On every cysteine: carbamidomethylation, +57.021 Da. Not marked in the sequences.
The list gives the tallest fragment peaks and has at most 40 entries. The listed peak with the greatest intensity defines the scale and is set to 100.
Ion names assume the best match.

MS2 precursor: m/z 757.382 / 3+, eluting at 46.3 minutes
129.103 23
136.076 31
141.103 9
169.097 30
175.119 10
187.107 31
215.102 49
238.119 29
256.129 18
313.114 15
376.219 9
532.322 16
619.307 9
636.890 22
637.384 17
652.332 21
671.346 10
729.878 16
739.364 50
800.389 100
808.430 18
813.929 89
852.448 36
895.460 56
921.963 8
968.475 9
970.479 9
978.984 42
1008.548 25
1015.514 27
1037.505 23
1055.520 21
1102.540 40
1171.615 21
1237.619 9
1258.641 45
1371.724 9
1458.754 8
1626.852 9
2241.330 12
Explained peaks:
* 175.119 = y1 +R
* 532.322 = y5
* 808.430 = y7 +FE
* 895.460 = y8 +S
* 1008.548 = y9 +L
* 1171.615 = y10 +Y
* 1258.641 = y11 +S
* 1371.724 = y12 +L
* 1458.754 = y13 +S
* 729.878 = y13^2
* 1626.852 = y15 +PA
* 813.929 = y15^2
* 921.963 = y17^2 +SE
* 978.984 = y19^2 +GG
* 215.102 = b2 +VD
* 970.479 = y19-NH3^2
* 187.107 = a2
* 141.103 = int PA-CO
* 169.097 = int PA
* 238.119 = int PAS-H2O
* 256.129 = int PAS
* 619.307 = int PASLSY
* 136.076 = imm. Y
Candidate peptides:
  VDVGGSEPASLSYLSFEGATKR (99%)
Mods: none
Chemical formula: C99H156N26O35
Explained intensity: 57%
Bonds covered: 13 of 21
Organism: Homo sapiens

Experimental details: Sample source (organism): Homo sapiens. The protease used was trypsin. The fragmentation method was HCD.